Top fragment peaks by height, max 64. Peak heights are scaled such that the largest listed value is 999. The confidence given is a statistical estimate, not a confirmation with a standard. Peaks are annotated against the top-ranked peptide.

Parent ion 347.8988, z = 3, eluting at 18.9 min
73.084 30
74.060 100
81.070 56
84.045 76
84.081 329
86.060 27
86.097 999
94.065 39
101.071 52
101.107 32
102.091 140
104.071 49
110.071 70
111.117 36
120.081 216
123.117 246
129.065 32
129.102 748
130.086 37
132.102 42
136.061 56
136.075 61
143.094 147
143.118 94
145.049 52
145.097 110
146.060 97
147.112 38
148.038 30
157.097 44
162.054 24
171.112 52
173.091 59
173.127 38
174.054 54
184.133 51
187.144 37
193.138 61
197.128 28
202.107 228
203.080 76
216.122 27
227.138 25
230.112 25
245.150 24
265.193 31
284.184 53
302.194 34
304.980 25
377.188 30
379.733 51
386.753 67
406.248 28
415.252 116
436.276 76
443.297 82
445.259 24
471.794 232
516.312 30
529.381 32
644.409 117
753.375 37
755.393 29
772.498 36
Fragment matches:
ion	m/z
y(1)	147.11
y(1)++	74.06
y(4)	529.38
y(4)++	265.19
y(5)	644.41
y(6)	772.50
y(6)++	386.75
b(2)	171.11
y(1)-H2O	129.10
y(1)-NH3	130.09
a(2)	143.12
K-NH3 immonium	84.08
L/I immonium	86.10
K immonium	101.11
Peptide call: VAVKDLIRK
Confidence: near certain
Lower-ranked matches: nothing close
Mods: none; Calculated mass: 1040.6706 Da; Share of listed intensity explained: 45%; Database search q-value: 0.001; Source protein: Sortilin-related receptor (SORL1, Q92673); Neutral mass: 1040.675 Da; Order taken from the database: V1-A2, L6-R8

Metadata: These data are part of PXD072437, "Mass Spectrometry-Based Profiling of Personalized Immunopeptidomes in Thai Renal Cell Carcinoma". The sample comes from Homo sapiens. Sample details: material: kidney tumour tissue; clinical group: renal cell carcinoma; extract: HLA class I immunopeptides (W6/32 immunoprecipitation); fraction: 3. The peptides were analyzed without enzymatic digestion. Acquisition instrument: Q Exactive HF.